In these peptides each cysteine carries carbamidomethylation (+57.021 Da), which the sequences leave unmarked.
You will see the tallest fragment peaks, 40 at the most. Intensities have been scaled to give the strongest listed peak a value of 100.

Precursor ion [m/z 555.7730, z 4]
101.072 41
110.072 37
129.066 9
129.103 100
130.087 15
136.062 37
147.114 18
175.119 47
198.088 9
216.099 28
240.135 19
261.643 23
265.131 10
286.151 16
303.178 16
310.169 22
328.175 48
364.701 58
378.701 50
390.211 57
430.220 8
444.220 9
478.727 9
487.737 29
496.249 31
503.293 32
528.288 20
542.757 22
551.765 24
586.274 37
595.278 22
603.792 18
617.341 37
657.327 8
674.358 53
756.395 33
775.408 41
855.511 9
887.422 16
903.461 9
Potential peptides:
1. GNRPPPHMSQSQQTGNLSQR, high
Chemical formula: C89H146N34O31S | Backbone bonds with an ion: 16 of 19 | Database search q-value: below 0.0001
Fragment matches:
101.072 41 immonium Q
110.072 37 immonium H
129.066 9 ?
129.103 100 ?
130.087 15 ?
136.062 37 ?
147.114 18 ?
175.119 47 y1
198.088 9 internal-SQ-H2O
216.099 28 internal-SQ
240.135 19 ?
261.643 23 b5^2+
265.131 10 ?
286.151 16 y2-NH3
303.178 16 y2
310.169 22 b6^2+
328.175 48 b3
364.701 58 ?
378.701 50 b7^2+
390.211 57 y3
430.220 8 ?
444.220 9 b8^2+
478.727 9 b9-H2O^2+
487.737 29 b9^2+
496.249 31 ?
503.293 32 y4
528.288 20 ?
542.757 22 b10-H2O^2+
551.765 24 b10^2+
586.274 37 b11-H2O^2+
595.278 22 b11^2+
603.792 18 ?
617.341 37 y5
657.327 8 y6-NH3
674.358 53 y6
756.395 33 b7
775.408 41 y7
855.511 9 ?
887.422 16 b8
903.461 9 y8

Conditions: Species of origin: Neurospora crassa. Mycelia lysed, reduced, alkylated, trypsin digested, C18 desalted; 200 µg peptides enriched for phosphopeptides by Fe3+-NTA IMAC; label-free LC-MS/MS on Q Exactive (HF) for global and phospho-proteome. Digested with trypsin.